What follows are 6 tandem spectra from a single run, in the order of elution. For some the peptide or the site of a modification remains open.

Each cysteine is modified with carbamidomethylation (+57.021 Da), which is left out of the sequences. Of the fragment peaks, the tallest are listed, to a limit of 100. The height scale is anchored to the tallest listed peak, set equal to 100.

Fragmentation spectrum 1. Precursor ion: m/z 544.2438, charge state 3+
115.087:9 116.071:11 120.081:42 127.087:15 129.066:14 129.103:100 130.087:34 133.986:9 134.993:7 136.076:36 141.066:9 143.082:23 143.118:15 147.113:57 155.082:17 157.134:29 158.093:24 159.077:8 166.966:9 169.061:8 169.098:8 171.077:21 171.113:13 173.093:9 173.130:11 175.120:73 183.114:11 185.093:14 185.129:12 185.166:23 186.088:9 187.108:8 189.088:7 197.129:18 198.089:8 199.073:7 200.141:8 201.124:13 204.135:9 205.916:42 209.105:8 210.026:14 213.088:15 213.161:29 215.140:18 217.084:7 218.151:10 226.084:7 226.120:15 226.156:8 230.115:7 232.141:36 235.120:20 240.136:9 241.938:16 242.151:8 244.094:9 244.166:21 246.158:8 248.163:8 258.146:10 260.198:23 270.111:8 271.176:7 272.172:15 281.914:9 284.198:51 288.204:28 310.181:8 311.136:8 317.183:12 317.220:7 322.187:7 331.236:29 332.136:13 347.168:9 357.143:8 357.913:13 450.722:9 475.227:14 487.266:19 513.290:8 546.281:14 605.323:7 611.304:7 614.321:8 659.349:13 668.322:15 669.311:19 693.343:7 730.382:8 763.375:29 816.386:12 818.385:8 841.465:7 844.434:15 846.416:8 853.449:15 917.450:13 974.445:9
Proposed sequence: HPDGSYSAFGHQN(deam)GR
Estimated probability: 99%
Peak labels:
- 175.120: y(1)
- 232.141: y(2)
- 347.168: y(3)
- 475.227: y(4)
- 669.311: y(6)
- 816.386: y(7)
- 974.445: y(9)
- 235.120: b(2)
- 158.093: y(1)-NH3
- 332.136: b(3)-H2O
- 120.081: imm. F
- 136.076: imm. Y

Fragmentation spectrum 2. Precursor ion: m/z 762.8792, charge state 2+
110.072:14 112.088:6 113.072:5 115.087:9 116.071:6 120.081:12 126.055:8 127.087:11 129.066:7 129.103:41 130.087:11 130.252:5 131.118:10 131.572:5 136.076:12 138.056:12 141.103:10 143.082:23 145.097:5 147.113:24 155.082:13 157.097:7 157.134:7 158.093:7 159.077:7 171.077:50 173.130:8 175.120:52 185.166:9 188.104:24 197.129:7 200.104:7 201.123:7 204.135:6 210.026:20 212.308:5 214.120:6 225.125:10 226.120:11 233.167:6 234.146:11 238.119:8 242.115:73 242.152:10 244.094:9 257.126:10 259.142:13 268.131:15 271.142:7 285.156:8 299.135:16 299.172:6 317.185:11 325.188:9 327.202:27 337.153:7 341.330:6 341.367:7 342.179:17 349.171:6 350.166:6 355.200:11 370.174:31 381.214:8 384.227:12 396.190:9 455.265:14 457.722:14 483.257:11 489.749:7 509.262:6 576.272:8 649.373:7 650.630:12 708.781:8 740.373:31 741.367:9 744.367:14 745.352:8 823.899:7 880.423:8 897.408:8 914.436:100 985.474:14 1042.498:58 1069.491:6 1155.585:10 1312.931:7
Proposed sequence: GAP(ox)GAIGAP(ox)GPAGATGDR
Estimated probability: 70%
Peak labels:
- 175.120: y(1)
- 576.272: y(6)
- 744.367: y(8)
- 914.436: y(10)
- 457.722: y(10)++
- 985.474: y(11)
- 1042.498: y(12)
- 1155.585: y(13)
- 129.066: b(2)
- 242.115: b(3)
- 299.135: b(4)
- 370.174: b(5)
- 483.257: b(6)
- 158.093: y(1)-NH3
- 897.408: y(10)-NH3
- 214.120: a(3)
- 271.142: a(4)
- 342.179: a(5)
- 455.265: a(6)
- 200.104: internal-AGA
- 226.120: internal-GPA
- 242.152: internal-GAI
- 268.131: internal-P(ox)GP
- 299.172: internal-GAIG
- 355.200: internal-P(ox)GAI
- 396.190: internal-P(ox)GPAG
- 112.088: imm. R-NH3

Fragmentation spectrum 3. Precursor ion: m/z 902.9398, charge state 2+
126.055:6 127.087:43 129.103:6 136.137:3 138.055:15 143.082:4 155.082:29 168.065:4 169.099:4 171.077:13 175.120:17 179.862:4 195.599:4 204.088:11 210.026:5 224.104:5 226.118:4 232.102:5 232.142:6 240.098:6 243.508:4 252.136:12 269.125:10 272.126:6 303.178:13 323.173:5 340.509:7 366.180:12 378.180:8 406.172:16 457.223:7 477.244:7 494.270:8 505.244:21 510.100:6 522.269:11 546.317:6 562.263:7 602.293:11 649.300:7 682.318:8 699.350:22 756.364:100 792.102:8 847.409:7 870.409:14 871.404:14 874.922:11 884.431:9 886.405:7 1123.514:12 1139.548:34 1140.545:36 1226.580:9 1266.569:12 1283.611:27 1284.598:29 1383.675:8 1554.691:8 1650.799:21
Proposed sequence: GPPGNVGSP(ox)GVNGPP(ox)GEAGR
Estimated probability: 70%
Peak labels:
- 175.120: y(1)
- 232.142: y(2)
- 303.178: y(3)
- 602.293: y(6)
- 699.350: y(7)
- 756.364: y(8)
- 870.409: y(9)
- 1139.548: y(12)
- 1226.580: y(13)
- 1283.611: y(14)
- 1650.799: y(18)
- 155.082: b(2)
- 252.136: b(3)
- 522.269: b(6)
- 682.318: y(7)-NH3
- 1266.569: y(14)-NH3
- 406.172: b(5)-NH3
- 505.244: b(6)-NH3
- 562.263: b(7)-NH3
- 649.300: b(8)-NH3
- 127.087: a(2)
- 143.082: internal-P(ox)G-CO
- 171.077: internal-P(ox)G
- 269.125: internal-PGN
- 366.180: internal-PPGN
- 871.404: y(9) M+1
- 1140.545: y(12) M+1

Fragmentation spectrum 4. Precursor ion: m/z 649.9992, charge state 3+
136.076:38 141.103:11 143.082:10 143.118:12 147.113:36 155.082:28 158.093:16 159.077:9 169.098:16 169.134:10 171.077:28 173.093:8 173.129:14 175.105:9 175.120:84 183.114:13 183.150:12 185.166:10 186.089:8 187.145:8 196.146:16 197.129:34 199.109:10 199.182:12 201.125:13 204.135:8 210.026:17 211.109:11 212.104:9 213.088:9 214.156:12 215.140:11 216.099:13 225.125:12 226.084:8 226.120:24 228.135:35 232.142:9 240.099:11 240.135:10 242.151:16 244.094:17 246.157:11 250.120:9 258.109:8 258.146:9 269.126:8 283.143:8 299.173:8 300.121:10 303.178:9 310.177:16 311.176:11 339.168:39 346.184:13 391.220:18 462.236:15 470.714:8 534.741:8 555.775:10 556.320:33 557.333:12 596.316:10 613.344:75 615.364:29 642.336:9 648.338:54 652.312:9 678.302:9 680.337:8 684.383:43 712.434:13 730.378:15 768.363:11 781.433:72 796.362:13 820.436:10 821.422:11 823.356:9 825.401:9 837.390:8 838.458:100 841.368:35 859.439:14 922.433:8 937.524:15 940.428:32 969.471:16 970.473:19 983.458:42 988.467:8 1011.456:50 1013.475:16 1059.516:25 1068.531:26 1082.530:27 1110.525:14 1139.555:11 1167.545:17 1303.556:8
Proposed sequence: GERGPP(ox)GESGAVGPAGPIGNR
Estimated probability: 70%
Peak labels:
- 175.120: y(1)
- 346.184: y(3)
- 556.320: y(5)
- 613.344: y(6)
- 684.383: y(7)
- 781.433: y(8)
- 391.220: y(8)++
- 838.458: y(9)
- 937.524: y(10)
- 796.362: b(8)
- 940.428: b(10)
- 470.714: b(10)++
- 1011.456: b(11)
- 1110.525: b(12)
- 1167.545: b(13)
- 158.093: y(1)-NH3
- 596.316: y(6)-NH3
- 821.422: y(9)-NH3
- 159.077: a(2)
- 768.363: a(8)
- 983.458: a(11)
- 1082.530: a(12)
- 1139.555: a(13)
- 216.099: internal-SGA
- 226.120: internal-GPA
- 228.135: internal-GAV
- 283.143: internal-GPAG
- 300.121: internal-P(ox)GE

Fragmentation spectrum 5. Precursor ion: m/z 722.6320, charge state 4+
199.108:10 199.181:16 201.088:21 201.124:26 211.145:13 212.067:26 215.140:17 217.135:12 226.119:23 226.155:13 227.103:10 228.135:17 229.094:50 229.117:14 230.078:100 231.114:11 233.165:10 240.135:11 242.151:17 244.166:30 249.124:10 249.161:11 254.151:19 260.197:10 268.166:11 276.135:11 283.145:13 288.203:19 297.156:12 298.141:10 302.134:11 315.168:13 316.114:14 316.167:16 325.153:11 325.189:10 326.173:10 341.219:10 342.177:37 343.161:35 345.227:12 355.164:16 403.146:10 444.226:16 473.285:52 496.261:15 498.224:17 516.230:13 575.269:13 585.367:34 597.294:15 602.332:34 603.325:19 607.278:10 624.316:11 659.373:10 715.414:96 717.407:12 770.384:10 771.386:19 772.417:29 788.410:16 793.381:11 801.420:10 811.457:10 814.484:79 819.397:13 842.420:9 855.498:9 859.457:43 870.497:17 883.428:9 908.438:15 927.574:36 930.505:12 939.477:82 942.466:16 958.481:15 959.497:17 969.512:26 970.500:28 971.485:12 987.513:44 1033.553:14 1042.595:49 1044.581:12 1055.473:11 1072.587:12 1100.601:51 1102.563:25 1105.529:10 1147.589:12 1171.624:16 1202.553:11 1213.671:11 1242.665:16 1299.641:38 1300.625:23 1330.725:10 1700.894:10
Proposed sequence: unassigned

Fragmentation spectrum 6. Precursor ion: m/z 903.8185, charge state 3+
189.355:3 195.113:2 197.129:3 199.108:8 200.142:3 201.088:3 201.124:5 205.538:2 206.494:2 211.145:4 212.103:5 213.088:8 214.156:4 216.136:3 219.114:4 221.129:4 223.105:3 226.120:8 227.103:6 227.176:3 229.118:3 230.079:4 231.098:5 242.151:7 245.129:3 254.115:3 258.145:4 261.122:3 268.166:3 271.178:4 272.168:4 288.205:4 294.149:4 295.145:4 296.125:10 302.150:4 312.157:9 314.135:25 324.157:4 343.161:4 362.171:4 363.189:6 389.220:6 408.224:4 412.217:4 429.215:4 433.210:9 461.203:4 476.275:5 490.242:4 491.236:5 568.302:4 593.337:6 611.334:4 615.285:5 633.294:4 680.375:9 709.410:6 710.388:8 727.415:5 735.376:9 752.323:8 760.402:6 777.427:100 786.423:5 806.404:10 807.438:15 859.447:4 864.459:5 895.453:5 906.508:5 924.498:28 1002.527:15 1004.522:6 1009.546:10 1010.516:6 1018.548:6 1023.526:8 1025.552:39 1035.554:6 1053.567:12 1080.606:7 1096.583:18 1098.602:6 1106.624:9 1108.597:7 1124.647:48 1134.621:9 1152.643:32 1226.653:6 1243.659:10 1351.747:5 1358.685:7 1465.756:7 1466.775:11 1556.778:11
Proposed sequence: ETVLQRPGATVPTDFATFPSSAFLR picked at isotope +1
Estimated probability: 99%
Peak labels:
- 288.205: y(2)
- 593.337: y(5)
- 680.375: y(6)
- 777.427: y(7)
- 389.220: y(7)++
- 924.498: y(8)
- 1025.552: y(9)
- 1096.583: y(10)
- 1243.659: y(11)
- 1358.685: y(12)
- 1556.778: y(14)
- 231.098: b(2)
- 727.415: b(6)
- 1053.567: b(10)
- 1152.643: b(11)
- 1465.756: b(14)
- 271.178: y(2)-NH3
- 760.402: y(7)-NH3
- 213.088: b(2)-H2O
- 312.157: b(3)-H2O
- 709.410: b(6)-H2O
- 710.388: b(6)-NH3
- 807.438: b(7)-NH3
- 864.459: b(8)-NH3
- 1035.554: b(10)-H2O
- 1134.621: b(11)-H2O
- 568.302: b(11)-NH3++
- 1124.647: a(11)
- 197.129: internal-VP
- 199.108: internal-PT
- 201.124: internal-TV
- 214.156: internal-LQ-CO
- 219.114: internal-FA
- 226.120: internal-PGA
- 242.151: internal-LQ
- 245.129: internal-FP
- 296.125: internal-PTD-H2O
- 314.135: internal-PTD
- 343.161: internal-PSSA
- 433.210: internal-TFPS
- 461.203: internal-PTDF
- 633.294: internal-PTDFAT

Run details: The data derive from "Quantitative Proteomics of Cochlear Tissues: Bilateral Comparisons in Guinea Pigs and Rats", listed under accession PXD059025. The study's record names Rattus norvegicus and Cavia porcellus. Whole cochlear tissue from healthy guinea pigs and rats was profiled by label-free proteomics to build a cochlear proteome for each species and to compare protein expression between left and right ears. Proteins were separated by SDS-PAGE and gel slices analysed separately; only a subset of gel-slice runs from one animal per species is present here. The sample: run type: fraction series; material: cochlea (whole tissue); health: healthy; extract: SDS-PAGE in-gel trypsin digest; fraction: gel slice 2. Enzyme used for proteolysis: trypsin. Instrument = Q Exactive; fragmentation = HCD.